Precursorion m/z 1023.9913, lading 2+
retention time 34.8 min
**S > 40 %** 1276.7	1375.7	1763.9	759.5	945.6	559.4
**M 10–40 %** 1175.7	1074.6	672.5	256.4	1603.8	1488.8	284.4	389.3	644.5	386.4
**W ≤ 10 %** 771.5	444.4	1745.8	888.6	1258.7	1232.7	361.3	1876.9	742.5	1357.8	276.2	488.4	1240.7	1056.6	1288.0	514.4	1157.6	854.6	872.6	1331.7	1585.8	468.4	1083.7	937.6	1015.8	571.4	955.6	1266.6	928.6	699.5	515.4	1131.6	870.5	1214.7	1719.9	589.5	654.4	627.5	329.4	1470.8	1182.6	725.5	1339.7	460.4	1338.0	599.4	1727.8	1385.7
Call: [Carbamidomethyl]-IIC[Carbamidomethyl]DIVTTEGEPFEGGPR [moderate, 65%] / something unlisted [very weak, 35%]
Precursor neutral mass: 2045.968 Da
Labelled peaks:
1276.7 y12
1375.7 y13
1763.9 y16
759.5 y7
945.6 y9
559.4 b4
1175.7 y11
1074.6 y10
672.5 b5
256.4 a2
1603.8 y15
1488.8 y14
284.4 b2
644.5 a5 or y6-H2O
386.4 y4
771.5 b6
444.4 b3
1745.8 y16-H2O
888.6 y8
1258.7 y12-H2O
1876.9 y17
742.5 y7-NH3
1056.6 y10-H2O
1157.6 y11-H2O
854.6 b7-H2O
872.6 b7
1585.8 y15-H2O
955.6 b8-H2O
928.6 y9-NH3
515.4 y5
654.4 b5-H2O
329.4 y3
1385.7 b12

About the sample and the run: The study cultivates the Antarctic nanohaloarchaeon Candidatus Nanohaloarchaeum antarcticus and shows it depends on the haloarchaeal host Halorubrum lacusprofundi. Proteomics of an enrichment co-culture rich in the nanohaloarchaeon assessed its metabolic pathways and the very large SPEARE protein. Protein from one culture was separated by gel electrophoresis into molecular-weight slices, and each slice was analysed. Recorded for this sample: run type: fraction series; organism: Candidatus Nanohaloarchaeum antarcticus with Halorubrum lacusprofundi (enrichment co-culture); material: cells (whole cell protein extract); extract: SDS-PAGE gel slice, in-gel trypsin digest; fraction: gel slice 52-95 kDa. The digestion used trypsin. Run on Orbitrap Fusion Lumos. Fragments were measured at unit resolution, so match them within 0.5 m/z.